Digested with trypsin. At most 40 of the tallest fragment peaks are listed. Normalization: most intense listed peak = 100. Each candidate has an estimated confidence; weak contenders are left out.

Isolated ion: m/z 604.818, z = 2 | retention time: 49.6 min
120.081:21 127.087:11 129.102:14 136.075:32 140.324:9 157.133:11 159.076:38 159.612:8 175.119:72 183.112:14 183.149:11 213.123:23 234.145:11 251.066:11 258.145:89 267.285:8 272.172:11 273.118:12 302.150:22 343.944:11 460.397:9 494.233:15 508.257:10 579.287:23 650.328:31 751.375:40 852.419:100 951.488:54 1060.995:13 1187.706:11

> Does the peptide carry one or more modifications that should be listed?
The answer is no.

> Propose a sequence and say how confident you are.
TGVVTTAAAFDR
Reliability: confident, 99%
Alternative assignments: nothing close

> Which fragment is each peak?
175.119 (y_1 +R); 508.257 (y_4 +AFD); 579.287 (y_5 +A); 650.328 (y_6 +A); 751.375 (y_7 +T); 852.419 (y_8 +T); 951.488 (y_9 +V); 159.076 (b_2 +TG); 258.145 (b_3 +V); 273.118 (y_2-17); 120.081 (F immonium)

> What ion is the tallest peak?
That's y_8 at m/z 852.419, in other words the last 8 residues (TTAAAFDR), charge 1+.

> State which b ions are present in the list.
b2 and b3.